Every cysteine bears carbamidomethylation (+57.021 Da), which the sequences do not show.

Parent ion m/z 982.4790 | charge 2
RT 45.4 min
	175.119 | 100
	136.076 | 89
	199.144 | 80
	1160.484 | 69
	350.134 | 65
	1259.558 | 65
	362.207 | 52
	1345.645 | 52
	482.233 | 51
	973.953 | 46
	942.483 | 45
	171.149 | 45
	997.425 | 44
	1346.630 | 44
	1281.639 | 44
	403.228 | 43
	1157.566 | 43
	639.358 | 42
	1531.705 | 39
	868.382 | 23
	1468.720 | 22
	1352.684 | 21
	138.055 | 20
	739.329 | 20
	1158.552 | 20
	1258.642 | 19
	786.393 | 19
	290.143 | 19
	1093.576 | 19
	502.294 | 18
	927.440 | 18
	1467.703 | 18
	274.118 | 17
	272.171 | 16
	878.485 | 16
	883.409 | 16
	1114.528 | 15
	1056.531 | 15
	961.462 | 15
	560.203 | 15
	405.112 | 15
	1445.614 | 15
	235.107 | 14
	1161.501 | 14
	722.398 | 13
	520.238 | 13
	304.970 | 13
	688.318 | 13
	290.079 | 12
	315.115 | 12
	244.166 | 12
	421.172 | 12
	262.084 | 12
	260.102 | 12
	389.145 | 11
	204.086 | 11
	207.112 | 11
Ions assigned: y1 +R at 175.119; y2 +D at 290.143; y3 +I at 403.228; y4 +V at 502.294; y5 +H at 639.358; y6 +M[Oxidation] at 786.393; y8 +GV at 942.483; y9 +N at 1056.531; y10 +T at 1157.566; y12 +ST at 1345.645; y14 +DA at 1531.705; y16++ +YA at 883.409; b2 +VV at 199.144; b3 +Y at 362.207; y8-CH4SO at 878.485; y10-CH4SO at 1093.576; y13-CH4SO at 1352.684; b7-H2O at 688.318; b14-NH3 at 1445.614; a2 at 171.149; prec-NH3++ at 973.953; int. YA-CO at 207.112; int. YA at 235.107; int. YAD at 350.134; int. YADA at 421.172; imm(Y) at 136.076
Top hit: VVYADASTTNGVM[Oxidation]HVIDR (near certain, 99%)
Modifications: oxidation on M13 | Theoretical neutral mass: 1962.9469 Da | Precursor error: -1.8 ppm | Share of listed intensity explained: 57% | Bonds covered: 13 of 17 | From protein: FAS1 domain-containing protein (DPMN_120420, A0A9D4GN94) | Residues: 290-307 | Order not shown by the fragments: D5-A6, S7-T8, G11-V12

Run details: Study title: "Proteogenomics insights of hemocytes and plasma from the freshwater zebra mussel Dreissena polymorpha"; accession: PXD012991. Organism(s): Dreissena polymorpha. The digestion used trypsin. Which instrument? Q Exactive.